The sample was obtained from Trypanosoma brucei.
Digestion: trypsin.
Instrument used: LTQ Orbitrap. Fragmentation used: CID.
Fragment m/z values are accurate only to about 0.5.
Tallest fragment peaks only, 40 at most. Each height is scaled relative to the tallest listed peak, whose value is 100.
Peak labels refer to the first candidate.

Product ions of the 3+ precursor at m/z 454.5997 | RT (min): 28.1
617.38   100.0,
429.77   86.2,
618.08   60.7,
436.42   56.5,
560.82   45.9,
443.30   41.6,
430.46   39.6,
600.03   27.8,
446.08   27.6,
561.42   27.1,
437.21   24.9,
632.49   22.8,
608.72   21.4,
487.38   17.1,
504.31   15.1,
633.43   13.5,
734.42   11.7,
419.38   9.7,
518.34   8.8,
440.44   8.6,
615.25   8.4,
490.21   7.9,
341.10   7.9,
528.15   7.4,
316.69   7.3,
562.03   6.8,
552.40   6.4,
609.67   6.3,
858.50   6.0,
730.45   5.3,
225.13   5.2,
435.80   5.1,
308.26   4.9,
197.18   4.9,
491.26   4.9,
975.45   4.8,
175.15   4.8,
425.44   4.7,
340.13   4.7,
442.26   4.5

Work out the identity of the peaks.
b2-NH3+	225.13
y5++	316.69
y7++	429.77
y8++ or b4-NH3+	487.38
b4+	504.31
y4+	518.34
y9++	560.82
b10++ or y10-H2O++	608.72
y5-NH3+	615.25
b5+ or y10++	617.38
y5+	632.49
b6+	730.45
y7+	858.50

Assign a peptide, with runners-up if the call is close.
KIFDLLNNKEK
Est. probability: 99%
Alternatives: n/a